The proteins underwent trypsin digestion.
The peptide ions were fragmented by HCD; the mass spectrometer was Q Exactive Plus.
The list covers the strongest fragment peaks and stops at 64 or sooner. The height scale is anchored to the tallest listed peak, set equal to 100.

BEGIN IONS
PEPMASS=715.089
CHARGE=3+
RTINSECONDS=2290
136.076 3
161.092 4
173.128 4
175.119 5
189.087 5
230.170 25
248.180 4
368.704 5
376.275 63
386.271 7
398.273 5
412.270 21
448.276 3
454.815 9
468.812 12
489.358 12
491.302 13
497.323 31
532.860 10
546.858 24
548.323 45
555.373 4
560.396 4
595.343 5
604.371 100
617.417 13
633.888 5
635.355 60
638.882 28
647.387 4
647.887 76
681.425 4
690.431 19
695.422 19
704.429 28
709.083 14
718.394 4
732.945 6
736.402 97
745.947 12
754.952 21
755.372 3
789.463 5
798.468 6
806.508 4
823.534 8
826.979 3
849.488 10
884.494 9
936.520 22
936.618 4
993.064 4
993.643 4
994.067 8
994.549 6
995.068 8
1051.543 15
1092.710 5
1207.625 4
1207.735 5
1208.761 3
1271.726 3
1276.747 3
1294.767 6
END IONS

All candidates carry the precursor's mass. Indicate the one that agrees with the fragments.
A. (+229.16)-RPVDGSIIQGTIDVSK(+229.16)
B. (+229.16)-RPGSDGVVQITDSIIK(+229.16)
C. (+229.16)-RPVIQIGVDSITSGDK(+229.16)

C, sequence (+229.16)-RPVIQIGVDSITSGDK(+229.16).

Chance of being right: 99%
Interpreted peaks: [(376.275, "y1 +K(+229.16)"), (491.302, "y2 +D"), (548.323, "y3 +G"), (635.355, "y4 +S"), (736.402, "y5 +T"), (368.704, "y5^2"), (849.488, "y6 +I"), (936.520, "y7 +S"), (1051.543, "y8 +D"), (1207.625, "y10 +GV"), (386.271, "b1 +(+229.16)-R"), (823.534, "b5"), (412.270, "b5^2"), (936.618, "b6 +I"), (468.812, "b6^2"), (993.643, "b7 +G"), (497.323, "b7^2"), (1092.710, "b8 +V"), (546.858, "b8^2"), (1207.735, "b9 +D"), (604.371, "b9^2"), (1294.767, "b10 +S"), (647.887, "b10^2"), (704.429, "b11^2 +I"), (754.952, "b12^2 +T"), (798.468, "b13^2 +S"), (826.979, "b14^2 +G"), (884.494, "b15^2 +D"), (718.394, "y5-H2O"), (806.508, "b5-NH3"), (1276.747, "b10-H2O"), (638.882, "b10-H2O^2"), (695.422, "b11-H2O^2"), (745.947, "b12-H2O^2"), (789.463, "b13-H2O^2"), (709.083, "precursor-H2O^3"), (161.092, "internal TS-CO"), (189.087, "internal TS"), (230.170, "intact tag")]